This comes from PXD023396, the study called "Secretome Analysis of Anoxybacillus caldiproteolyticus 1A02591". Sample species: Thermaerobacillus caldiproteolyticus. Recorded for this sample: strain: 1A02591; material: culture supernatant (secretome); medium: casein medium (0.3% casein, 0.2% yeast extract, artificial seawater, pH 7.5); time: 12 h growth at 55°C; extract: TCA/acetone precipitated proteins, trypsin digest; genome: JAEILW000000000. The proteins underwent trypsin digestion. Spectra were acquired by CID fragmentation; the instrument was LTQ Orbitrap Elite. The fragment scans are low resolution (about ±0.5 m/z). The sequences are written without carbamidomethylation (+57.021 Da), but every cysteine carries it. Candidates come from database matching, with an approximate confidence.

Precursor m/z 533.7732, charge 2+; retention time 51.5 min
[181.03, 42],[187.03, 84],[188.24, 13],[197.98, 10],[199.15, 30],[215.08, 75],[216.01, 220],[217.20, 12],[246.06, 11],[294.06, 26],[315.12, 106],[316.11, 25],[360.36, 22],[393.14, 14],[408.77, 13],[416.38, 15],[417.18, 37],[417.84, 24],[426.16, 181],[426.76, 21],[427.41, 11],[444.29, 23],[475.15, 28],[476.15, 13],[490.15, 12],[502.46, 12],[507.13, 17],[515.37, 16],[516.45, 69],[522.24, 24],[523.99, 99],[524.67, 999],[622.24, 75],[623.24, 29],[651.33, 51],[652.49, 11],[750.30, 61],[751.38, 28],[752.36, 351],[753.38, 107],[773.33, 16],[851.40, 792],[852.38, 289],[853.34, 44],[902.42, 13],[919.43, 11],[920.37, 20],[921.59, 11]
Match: SQVTEEVFK
Confidence: near certain
Calculated monoisotopic mass: 1065.5342 Da
Error: -2.2 ppm
Backbone bonds with an ion: 6 of 8
From protein: Asparagine--tRNA ligase (asnS, A0A7V9Z6T7)
Residues: 50-58
Taxon: Thermaerobacillus caldiproteolyticus
Neutral mass: 1065.532 Da
Annotated peaks:
precursor-H2O++	524.67
y7	851.40
y6	752.36
y7 13C	852.38
b2	216.01
y7++	426.16
y6 13C	753.38
b3	315.12
y5	651.33
y7-H2O++	417.18
b2-NH3	199.15
y2	294.06
y4	522.24
b8	920.37
b7	773.33
y5 13C	652.49